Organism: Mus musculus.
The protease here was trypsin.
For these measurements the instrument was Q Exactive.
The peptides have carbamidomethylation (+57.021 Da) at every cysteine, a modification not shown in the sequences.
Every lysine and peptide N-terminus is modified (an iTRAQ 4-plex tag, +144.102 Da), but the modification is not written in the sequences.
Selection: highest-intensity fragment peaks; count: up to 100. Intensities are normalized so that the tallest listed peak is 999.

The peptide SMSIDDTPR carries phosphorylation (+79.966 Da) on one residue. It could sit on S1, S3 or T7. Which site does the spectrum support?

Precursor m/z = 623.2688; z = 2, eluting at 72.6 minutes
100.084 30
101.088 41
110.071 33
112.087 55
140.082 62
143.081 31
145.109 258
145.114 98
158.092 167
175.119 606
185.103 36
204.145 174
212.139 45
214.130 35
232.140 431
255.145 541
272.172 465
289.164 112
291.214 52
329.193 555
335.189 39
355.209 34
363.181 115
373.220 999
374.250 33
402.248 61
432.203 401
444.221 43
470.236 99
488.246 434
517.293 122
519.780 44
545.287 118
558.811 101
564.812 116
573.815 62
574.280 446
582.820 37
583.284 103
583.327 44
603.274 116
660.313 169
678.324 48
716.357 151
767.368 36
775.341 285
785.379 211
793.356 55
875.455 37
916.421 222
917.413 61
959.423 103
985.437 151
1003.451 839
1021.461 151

Modification site S3, peptide SMS[+79.9663]IDDTPR. Compatible with b1 at 232.140 and b2 at 363.181: S3. Not compatible: S1. Agreement with y3 at 373.220, y4 at 488.246 and y6 at 716.357 is found for S3 but not for T7.

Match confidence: confident, 99%
Peak assignments: {"y1": 175.119, "y2": 272.172, "y3": 373.220, "y4": 488.246, "y5": 603.274, "y6": 716.357, "b1": 232.140, "b2": 363.181, "y1-17": 158.092, "y2-17": 255.145, "y3-18": 355.209, "y4-18": 470.236, "y7-98": 785.379, "y8-98": 916.421, "b3-98": 432.203, "b4-98": 545.287, "b5-98": 660.313, "b6-98": 775.341, "a1": 204.145, "a2": 335.189, "precursor-98(2+)": 574.280, "imm. R-17": 112.087, "cleaved tag": 145.109}